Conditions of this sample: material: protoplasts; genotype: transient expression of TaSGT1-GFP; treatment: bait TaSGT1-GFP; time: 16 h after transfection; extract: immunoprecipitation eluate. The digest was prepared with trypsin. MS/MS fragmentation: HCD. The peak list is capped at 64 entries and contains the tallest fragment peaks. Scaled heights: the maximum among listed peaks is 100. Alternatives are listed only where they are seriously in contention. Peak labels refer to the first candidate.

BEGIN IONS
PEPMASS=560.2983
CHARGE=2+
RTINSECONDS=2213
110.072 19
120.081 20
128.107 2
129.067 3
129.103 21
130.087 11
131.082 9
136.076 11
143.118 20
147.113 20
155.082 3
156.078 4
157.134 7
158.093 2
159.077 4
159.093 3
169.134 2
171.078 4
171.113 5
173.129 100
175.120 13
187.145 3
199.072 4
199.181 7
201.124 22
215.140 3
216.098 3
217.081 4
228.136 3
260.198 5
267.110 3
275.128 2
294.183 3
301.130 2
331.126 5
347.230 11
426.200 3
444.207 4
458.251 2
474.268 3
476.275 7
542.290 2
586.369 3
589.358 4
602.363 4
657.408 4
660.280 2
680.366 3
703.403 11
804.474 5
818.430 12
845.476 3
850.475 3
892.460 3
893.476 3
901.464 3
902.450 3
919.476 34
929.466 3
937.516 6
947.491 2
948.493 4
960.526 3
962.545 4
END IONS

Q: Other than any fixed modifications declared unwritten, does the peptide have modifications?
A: No.

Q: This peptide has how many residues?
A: The peptide has 10 residues.

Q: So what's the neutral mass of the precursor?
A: Neutral mass: 1118.582 Da; formula: (m/z − 1.00728) × 2.

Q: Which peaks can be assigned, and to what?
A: 147.113 [y1 +K], 260.198 [y2 +I], 347.230 [y3 +S], 476.275 [y4 +E], 589.358 [y5 +L], 703.403 [y6 +N], 818.430 [y7 +D], 919.476 [y8 +T], 201.124 [b2 +SL], 129.103 [y1-18], 130.087 [y1-17], 901.464 [y8-18], 902.450 [y8-17], 173.129 [a2], 187.145 [LT-28 internal], 199.072 [TD-18 internal], 215.140 [LT internal], 217.081 [TD internal], 228.136 [NL internal], 331.126 [TDN internal], 444.207 [LTDN internal]

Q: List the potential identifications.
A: SLTDNLESIK (99%)